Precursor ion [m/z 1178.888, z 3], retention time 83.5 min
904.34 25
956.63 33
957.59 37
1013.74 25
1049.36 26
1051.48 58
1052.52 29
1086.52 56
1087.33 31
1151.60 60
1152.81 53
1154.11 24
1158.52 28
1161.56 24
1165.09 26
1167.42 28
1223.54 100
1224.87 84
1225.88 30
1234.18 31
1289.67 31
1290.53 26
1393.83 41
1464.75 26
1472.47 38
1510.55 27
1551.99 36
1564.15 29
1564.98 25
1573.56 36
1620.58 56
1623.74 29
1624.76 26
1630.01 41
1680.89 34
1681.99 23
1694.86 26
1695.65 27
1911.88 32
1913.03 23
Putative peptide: unidentified

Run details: Organism: Mus musculus. Conditions of this sample: strain: C57BL/6J; material: soleus muscle; treatment: hindlimb unloading. The protease here was trypsin. Run on LTQ Orbitrap Elite. MS2 resolution: low (0.5 m/z tolerance).